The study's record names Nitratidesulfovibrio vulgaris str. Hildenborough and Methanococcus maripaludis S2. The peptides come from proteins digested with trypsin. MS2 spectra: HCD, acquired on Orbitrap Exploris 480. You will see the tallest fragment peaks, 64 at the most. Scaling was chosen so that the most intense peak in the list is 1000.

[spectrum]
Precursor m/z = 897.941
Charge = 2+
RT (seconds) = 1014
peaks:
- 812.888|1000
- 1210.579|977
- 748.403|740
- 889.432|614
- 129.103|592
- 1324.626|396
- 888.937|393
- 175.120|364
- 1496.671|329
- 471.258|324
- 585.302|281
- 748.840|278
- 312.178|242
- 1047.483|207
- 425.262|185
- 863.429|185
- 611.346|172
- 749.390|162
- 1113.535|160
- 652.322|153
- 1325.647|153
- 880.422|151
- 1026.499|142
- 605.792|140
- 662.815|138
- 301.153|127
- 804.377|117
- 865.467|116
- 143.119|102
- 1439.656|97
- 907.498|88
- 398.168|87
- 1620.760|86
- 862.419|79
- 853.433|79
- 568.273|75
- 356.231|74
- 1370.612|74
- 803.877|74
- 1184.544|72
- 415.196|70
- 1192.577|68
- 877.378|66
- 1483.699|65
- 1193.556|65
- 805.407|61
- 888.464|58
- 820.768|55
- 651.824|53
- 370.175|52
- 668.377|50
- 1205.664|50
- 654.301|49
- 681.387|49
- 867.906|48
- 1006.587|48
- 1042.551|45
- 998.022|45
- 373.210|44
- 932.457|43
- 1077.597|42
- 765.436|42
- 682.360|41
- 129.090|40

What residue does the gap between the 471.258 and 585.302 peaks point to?
The residue mass of asparagine (N) is 114.043, which matches the gap of 114.044.

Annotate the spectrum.
y1 +R at 175.120 | y2 +H at 312.178 | y3 +L at 425.262 | y4 +W at 611.346 | y5 +H at 748.403 | y6 +D at 863.429 | y7 +Y at 1026.499 | y8 +S at 1113.535 | y9 +P at 1210.579 | y9^2+ at 605.792 | y10 +N at 1324.626 | y10^2+ at 662.815 | y11 +D at 1439.656 | y12 +G at 1496.671 | y12^2+ at 748.840 | y13^2+ +K at 812.888 | y14^2+ +V at 862.419 | b4 at 356.231 | b5 +D at 471.258 | b6 +N at 585.302 | b7 +P at 682.360 | b9 +SY at 932.457 | b10 +D at 1047.483 | b11 +H at 1184.544 | b12 +W at 1370.612 | b13 +L at 1483.699 | b14 +H at 1620.760 | y9-18 at 1192.577 | y9-17 at 1193.556 | y10-17^2+ at 654.301 | y13-18^2+ at 803.877 | y13-17^2+ at 804.377 | b6-17 at 568.273 | a2 at 143.119 | precursor-18^2+ at 888.937 | precursor-17^2+ at 889.432 | internal KGD at 301.153 | internal KGDN at 415.196

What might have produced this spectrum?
{"AVKGDNPSYDHWLHR": 0.99}

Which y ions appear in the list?
y1, y2, y3, y4, y5, y6, y7, y8, y9, y10, y11, y12, y13 and y14.

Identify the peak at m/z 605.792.
It is y9^2+ at m/z 605.792: the last 9 residues (PSYDHWLHR), charge 2+.

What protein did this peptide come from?
Branched-chain-amino-acid aminotransferase (ilvE, Q725L6, Nitratidesulfovibrio vulgaris), residues 292 to 306.